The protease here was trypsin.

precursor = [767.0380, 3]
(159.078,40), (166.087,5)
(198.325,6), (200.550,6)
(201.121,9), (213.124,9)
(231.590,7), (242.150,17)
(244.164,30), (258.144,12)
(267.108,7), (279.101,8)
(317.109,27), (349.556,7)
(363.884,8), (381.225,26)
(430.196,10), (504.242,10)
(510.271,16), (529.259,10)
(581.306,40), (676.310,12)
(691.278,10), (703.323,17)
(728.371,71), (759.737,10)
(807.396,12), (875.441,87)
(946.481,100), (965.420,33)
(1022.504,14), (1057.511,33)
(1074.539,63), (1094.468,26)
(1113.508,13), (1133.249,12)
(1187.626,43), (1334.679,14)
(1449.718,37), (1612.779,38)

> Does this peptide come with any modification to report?
No modification to report.

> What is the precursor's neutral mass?
In daltons, 2298.092, from (m/z − 1.00728) × 3.

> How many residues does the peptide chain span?
Residues: 20.

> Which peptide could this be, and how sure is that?
TGVSNDLYDFLQAFFAEHPK
P(correct): 0.99
Not ruled out: none found

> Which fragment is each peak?
y2 = 244.164; y3 = 381.225; y4 = 510.271; y5 = 581.306; y6 = 728.371; y7 = 875.441; y8 = 946.481; y9 = 1074.539; y10 = 1187.626; y11 = 1334.679; y12 = 1449.718; y13 = 1612.779; b2 = 159.078; b3 = 258.144; b9 = 965.420; y9-NH3 = 1057.511; y9-NH3 2+ = 529.259; b10-H2O = 1094.468; int(LQ) = 242.150; int(EH) = 267.108; int(SND) = 317.109; int(SNDL) = 430.196